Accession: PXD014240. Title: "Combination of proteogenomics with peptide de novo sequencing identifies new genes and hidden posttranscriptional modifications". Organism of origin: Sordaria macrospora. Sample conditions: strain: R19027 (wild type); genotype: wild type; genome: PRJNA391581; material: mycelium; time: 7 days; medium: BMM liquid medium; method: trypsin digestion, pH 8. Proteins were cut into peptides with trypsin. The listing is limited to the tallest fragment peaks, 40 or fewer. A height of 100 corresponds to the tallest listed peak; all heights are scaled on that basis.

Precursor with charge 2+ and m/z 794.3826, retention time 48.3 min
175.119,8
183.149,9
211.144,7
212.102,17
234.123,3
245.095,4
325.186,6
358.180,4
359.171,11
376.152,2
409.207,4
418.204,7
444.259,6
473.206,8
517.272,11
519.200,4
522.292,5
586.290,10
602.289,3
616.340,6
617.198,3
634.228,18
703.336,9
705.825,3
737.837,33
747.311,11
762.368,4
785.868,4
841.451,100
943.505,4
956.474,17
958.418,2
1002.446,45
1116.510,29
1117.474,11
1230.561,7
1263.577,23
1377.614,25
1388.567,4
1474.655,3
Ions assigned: {"y1 +R": 175.119, "y3 +NE": 418.204, "y4 +V": 517.272, "y5 +V": 616.340, "y7 +PQ": 841.451, "y8 +D": 956.474, "y9 +C[Carbamidomethyl]": 1116.510, "y10 +F": 1263.577, "y11 +N": 1377.614, "y12 2+ +P": 737.837, "b2 +IP": 211.144, "b3 +N": 325.186, "b6 +FC[Carbamidomethyl]D": 747.311, "a2": 183.149, "parent-NH3 2+": 785.868, "int. PN": 212.102, "int. PNF": 359.171, "int. PNFC[Carbamidomethyl]": 519.200, "int. PNFC[Carbamidomethyl]D": 634.228}
Candidate: IPNFC[Carbamidomethyl]DPQVVNER
Match probability: 99%
PTMs: carbamidomethylation on C5; Molecular formula: C68H106N20O22S; Precursor mass error: -0.3 ppm; Bond coverage: 10 of 12; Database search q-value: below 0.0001; Source protein: CNH domain-containing protein (SMACR_02300, A0A8S9A1D7); Residues: 674-686; Residues whose order the peaks leave open: P7-Q8, N11-E12
Likely interfering peptide: LPM[Oxidation]LDPSDTPSGADR, 2+, precursor 794.37. Ions: b3 358.180, b5 586.290, y6 602.289, y7 703.336, y10 1002.446, y11 1117.474, y12 1230.561